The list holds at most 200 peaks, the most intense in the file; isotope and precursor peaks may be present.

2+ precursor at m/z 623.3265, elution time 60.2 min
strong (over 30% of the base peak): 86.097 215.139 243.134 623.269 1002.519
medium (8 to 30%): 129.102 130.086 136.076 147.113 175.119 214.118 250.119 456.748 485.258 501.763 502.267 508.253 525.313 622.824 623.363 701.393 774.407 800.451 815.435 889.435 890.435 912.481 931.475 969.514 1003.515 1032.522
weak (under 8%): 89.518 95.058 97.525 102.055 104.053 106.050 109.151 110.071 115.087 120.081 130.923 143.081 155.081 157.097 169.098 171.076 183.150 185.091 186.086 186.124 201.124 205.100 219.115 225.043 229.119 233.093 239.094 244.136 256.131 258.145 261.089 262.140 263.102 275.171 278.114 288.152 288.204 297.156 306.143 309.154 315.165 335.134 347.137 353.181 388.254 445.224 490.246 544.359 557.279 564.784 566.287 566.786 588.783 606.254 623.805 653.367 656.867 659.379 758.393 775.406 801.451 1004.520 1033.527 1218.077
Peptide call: VNTMFQHIQK, probability 99%
PTMs: none
Theoretical neutral mass: 1244.6336 Da
Explained intensity: 28%
Cleavages seen: 8 of 9
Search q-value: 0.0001
Precursor neutral mass: 1244.638 Da
Fragment annotation: L/I immonium = 86.10; M immonium = 104.05; H immonium = 110.07; F immonium = 120.08; y1-H2O = 129.10; y1-NH3 = 130.09; y1 = 147.11; a2 = 186.12; b2 = 214.12; y2-NH3 = 258.15; y2 = 275.17; b3-H2O = 297.16; b3 = 315.17; int. NTM = 347.14; y3 = 388.25; y8-NH3^2 = 508.25; y4 = 525.31; y9-H2O^2 = 564.78; y5 = 653.37; y6 = 800.45; y6 13C = 801.45; y7 = 931.48; y8 = 1032.52; y8 13C = 1033.53
Another precursor seems to contribute: NYGPGGPATISGR, charge 2, m/z 623.81; its peaks: y1 = 175.12; b2 = 278.11; b3 = 335.13; y7 = 701.39; y9 = 815.44; y10 = 912.48

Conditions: Taxon: Arabidopsis thaliana. The study asks which proteins are near the Arabidopsis FRIENDLY (FMT) protein during translation, using TurboID proximity labelling. Seedlings expressing Turbo-FMT or the Turbo-YFP control were labelled with biotin, with or without prior cycloheximide to block translation. Biotinylated proteins were purified and identified by LC-MS/MS. Proteins were subjected to digestion with trypsin. The instrument used was Q Exactive Plus.